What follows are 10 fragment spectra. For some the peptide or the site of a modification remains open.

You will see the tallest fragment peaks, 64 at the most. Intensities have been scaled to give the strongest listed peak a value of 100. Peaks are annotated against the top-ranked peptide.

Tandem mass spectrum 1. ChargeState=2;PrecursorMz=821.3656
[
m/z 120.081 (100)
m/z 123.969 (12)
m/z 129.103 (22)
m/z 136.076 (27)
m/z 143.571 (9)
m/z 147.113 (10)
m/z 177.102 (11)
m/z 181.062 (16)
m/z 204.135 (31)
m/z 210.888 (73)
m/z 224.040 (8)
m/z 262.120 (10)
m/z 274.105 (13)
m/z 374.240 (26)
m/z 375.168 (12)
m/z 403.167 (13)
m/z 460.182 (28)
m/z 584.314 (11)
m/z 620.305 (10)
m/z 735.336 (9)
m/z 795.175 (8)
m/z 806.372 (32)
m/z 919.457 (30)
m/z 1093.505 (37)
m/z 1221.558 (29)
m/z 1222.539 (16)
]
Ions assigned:
120.081  imm F
129.103  y1-18
147.113  y1
204.135  y2
262.120  internal GFG
274.105  b3
374.240  y4
403.167  b4-18
460.182  b5-18
620.305  y6
735.336  y7
806.372  y8
919.457  y9
1093.505  y10
1221.558  y12
Rank 1: ESGFGAC[+71.0371]LADDMGLGK, probable, 90%
Protein match: Putative ATP-dependent helicase/translocase YwqA (ywqA, P94593) | Protein's organism: Bacillus subtilis | Precursor neutral mass: 1640.717 Da

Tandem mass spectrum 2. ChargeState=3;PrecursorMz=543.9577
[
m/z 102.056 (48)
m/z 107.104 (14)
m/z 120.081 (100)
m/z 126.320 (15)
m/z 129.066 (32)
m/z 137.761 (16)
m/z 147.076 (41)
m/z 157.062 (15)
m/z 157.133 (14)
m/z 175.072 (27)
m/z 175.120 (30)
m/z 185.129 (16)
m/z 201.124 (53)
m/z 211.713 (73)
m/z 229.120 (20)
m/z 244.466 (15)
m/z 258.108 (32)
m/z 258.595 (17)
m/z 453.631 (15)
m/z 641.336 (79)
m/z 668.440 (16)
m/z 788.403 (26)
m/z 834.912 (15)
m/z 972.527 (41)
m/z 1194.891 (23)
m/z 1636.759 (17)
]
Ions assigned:
102.056  imm E
120.081  imm F
147.076  a2
157.062  b2-18
157.133  internal LA-28
175.072  b2
175.120  y1
185.129  internal LA
258.108  internal EQ
641.336  y5
788.403  y6
972.527  y8
Rank 1: SSEQILALFSELHR, probable, 90%
Formula: C72H116N20O23 | Intensity explained: 58% | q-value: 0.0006 | Protein match: Uncharacterized ABC transporter ATP-binding protein YvrO (yvrO, O34979) | Protein's organism: Bacillus subtilis | Precursor neutral mass: 1628.851 Da | Order not shown by the fragments: E3-L6, A7-L8, S10-H13

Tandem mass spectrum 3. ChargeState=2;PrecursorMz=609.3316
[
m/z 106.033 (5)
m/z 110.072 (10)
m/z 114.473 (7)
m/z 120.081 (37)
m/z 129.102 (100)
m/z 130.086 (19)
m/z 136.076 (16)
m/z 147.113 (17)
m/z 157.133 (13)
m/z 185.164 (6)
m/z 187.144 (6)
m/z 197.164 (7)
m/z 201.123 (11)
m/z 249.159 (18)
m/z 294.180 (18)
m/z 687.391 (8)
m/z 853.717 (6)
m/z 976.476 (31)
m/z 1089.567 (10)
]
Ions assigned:
120.081  imm F
129.102  y1-18
130.086  y1-17
147.113  y1
201.123  internal LS
294.180  y2
687.391  y5
976.476  y8
1089.567  y9
Rank 1: KLSSDFFVFK, confident, 99%
Formula: C60H88N12O15 | Intensity explained: 73% | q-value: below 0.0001 | Protein match: Heptaprenyl diphosphate synthase component 1 (hepS, P31112) | Protein's organism: Bacillus subtilis | Precursor neutral mass: 1216.649 Da | Order not shown by the fragments: S3-D5, F6-V8

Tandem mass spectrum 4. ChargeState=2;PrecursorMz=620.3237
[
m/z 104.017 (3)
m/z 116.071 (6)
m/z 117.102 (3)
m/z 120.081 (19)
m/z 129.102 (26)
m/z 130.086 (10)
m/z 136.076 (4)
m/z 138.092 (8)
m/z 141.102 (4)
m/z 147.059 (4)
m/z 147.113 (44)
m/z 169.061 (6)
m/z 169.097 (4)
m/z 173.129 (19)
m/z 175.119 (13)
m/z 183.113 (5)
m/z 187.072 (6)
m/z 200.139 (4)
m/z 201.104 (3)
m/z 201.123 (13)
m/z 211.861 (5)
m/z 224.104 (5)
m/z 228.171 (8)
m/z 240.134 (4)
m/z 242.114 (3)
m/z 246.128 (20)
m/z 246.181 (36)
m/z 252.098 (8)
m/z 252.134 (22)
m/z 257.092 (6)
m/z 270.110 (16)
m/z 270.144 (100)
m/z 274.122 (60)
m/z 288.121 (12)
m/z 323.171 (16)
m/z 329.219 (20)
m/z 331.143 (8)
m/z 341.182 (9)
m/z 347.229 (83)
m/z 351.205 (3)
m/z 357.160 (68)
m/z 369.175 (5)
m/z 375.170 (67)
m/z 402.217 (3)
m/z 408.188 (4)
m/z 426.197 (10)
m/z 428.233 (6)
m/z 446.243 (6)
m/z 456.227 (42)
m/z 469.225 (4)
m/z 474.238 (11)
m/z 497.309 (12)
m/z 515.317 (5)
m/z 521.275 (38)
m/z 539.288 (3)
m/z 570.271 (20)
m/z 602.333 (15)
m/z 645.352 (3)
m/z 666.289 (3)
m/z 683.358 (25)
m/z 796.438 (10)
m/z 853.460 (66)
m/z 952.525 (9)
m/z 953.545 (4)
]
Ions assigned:
136.076  imm Y
169.061  b2-18
175.119  y1
187.072  b2
270.110  b3-18
288.121  b3
369.175  b4-18
426.197  b5-18
469.225  y3
539.288  b6-18
570.271  y4
683.358  y5
796.438  y6
853.460  y7
952.525  y8
Rank 1: EGTVGLITYMR, confident, 99%
Formula: C54H90N14O17S | Intensity explained: 19% | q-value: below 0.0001 | Protein match: DNA topoisomerase 1 (topA, P39814) | Protein's organism: Bacillus subtilis | Precursor neutral mass: 1238.633 Da | Order not shown by the fragments: E1-G2, Y9-M10

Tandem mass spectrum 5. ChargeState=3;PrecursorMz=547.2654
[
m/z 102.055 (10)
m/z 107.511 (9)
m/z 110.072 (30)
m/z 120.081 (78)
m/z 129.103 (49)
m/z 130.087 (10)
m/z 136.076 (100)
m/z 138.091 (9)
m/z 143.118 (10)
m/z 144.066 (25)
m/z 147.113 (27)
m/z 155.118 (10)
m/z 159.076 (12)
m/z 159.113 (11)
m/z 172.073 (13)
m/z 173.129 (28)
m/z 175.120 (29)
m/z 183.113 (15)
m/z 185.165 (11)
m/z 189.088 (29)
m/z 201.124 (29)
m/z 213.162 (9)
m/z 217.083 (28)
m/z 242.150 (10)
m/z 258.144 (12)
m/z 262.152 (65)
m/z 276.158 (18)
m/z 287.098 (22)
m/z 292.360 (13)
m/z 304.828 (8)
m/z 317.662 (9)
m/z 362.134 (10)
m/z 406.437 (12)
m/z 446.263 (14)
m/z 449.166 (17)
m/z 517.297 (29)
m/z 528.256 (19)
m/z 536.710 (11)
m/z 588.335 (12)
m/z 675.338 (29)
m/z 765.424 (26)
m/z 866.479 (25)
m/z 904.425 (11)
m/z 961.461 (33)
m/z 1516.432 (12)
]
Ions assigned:
102.055  imm E
129.103  y1-18
130.087  y1-17
136.076  imm Y
147.113  y1
172.073  internal GGG
189.088  a2
217.083  b2
242.150  internal AAV
258.144  y2-18
276.158  y2
287.098  internal GGGD
362.134  b3-18
446.263  y4
449.166  b4-18
517.297  y5
588.335  y6
904.425  y10
961.461  y11
Rank 1: DTYSVIGGGDSAAAVEK, confident, 99%
Formula: C69H110N18O28 | Intensity explained: 46% | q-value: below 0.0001 | Protein match: Phosphoglycerate kinase (pgk, P40924) | Protein's organism: Bacillus subtilis | Precursor neutral mass: 1638.774 Da | Order not shown by the fragments: D1-T2, Y3-I6, G8-S11, A14-V15

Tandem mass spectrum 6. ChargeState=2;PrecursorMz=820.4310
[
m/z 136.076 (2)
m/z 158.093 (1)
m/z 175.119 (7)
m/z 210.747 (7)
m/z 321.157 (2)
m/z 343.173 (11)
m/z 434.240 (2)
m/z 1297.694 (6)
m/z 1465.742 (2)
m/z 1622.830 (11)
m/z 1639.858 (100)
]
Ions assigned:
136.076  imm Y
158.093  y1-17
175.119  y1
321.157  y2-17
343.173  b3
434.240  y3-17
1297.694  y12
1465.742  b14
1639.858  precursor
Rank 1: RADGQFVTGGSILYR, possible, 60%
Precursor neutral mass: 1638.847 Da

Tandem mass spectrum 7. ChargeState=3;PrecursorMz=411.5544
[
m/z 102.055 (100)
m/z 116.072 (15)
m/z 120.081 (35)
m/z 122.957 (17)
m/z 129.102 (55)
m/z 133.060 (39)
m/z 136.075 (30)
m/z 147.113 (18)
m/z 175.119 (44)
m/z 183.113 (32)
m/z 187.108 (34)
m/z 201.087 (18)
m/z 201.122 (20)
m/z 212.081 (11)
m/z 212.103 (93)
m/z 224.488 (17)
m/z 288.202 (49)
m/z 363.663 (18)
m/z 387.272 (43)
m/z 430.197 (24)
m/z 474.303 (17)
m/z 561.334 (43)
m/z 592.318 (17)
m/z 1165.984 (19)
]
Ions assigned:
102.055  imm E
175.119  y1
288.202  y2
387.272  y3
474.303  y4
561.334  y5
Rank 1: IPSSSAESSVIR, probable, 90%
Formula: C51H89N15O20 | Intensity explained: 37% | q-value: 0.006 | Protein match: Lon protease 1 (lon1, P37945) | Protein's organism: Bacillus subtilis | Precursor neutral mass: 1231.641 Da | Order not shown by the fragments: I1-E7

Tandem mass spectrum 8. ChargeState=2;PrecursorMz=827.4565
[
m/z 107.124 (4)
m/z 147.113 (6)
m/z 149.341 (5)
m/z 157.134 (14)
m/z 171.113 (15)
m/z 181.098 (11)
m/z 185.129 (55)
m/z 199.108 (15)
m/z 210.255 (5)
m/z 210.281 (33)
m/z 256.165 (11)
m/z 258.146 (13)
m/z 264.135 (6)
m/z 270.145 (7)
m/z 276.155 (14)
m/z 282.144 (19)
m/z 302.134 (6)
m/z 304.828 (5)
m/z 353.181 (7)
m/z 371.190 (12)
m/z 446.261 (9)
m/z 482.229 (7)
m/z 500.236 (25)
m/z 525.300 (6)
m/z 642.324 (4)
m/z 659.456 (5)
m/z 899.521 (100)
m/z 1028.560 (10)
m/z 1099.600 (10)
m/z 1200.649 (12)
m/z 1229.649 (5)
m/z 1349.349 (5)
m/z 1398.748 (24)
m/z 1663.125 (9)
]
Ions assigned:
147.113  y1
157.134  a2
171.113  internal VA
181.098  internal PT-18
185.129  b2
199.108  internal PT
256.165  b3
258.146  y2-18
270.145  internal APT
276.155  y2
302.134  internal TAE
371.190  internal APTT
446.261  y4
500.236  internal PTTAE
525.300  internal PGTVVA
899.521  y9
1028.560  y10
1099.600  y11
1200.649  y12
1398.748  y14
Rank 1: IAAPTTAEPGTVVAVEK, confident, 99%
Formula: C73H124N18O25 | Intensity explained: 76% | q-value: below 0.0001 | Protein match: Methionyl-tRNA formyltransferase (fmt, P94463) | Protein's organism: Bacillus subtilis | Precursor neutral mass: 1652.898 Da | Order not shown by the fragments: I1-A2, P4-T5, P9-V13, A14-V15

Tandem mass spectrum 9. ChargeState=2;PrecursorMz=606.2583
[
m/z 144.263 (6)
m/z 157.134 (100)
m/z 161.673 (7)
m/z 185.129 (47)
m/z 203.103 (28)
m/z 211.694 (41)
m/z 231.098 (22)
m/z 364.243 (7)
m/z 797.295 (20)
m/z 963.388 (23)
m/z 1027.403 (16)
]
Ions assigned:
157.134  a2
185.129  b2
203.103  internal TE-28
231.098  internal TE
797.295  y7
963.388  y9-64
1027.403  y9
Rank 1: ALTETDGDM[Oxidation]DK, possible, 60%
Precursor neutral mass: 1210.502 Da

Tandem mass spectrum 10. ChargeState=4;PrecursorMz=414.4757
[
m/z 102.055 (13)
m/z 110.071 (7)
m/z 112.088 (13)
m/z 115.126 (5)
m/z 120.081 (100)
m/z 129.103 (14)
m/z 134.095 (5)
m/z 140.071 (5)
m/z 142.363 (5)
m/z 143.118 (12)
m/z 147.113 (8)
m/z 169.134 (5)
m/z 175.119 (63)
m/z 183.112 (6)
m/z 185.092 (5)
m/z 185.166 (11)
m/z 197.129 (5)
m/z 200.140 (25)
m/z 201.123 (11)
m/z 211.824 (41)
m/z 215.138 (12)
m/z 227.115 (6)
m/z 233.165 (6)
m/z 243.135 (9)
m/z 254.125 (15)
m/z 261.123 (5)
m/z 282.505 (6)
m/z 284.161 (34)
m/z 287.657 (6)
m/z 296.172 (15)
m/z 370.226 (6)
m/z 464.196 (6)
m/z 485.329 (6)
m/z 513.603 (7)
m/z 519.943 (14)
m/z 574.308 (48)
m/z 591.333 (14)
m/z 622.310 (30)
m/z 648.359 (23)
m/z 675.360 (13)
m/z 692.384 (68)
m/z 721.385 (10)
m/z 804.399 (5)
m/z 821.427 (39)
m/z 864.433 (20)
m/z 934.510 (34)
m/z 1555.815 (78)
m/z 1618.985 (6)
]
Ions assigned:
102.055  imm E
112.088  imm R-17
120.081  imm F
175.119  y1
215.138  internal IE-28
243.135  internal IE
261.123  internal PY
287.657  b5^2+
296.172  y4^2+
574.308  b5
591.333  y4
675.360  y5-17
692.384  y5
721.385  b6
804.399  y6-17
821.427  y6
934.510  y7
1555.815  y12
Rank 1: VNRFGFIETPYRR, confident, 99%
Formula: C76H115N23O19 | Intensity explained: 60% | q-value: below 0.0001 | Protein match: DNA-directed RNA polymerase subunit beta (rpoB, P37870) | Protein's organism: Bacillus subtilis | Precursor neutral mass: 1653.874 Da | Order not shown by the fragments: N2-G5, P10-R12

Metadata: Source organism: Bacillus subtilis subsp. subtilis str. 168. Proteolysis was carried out with trypsin. Mass spectrometer used: Q Exactive.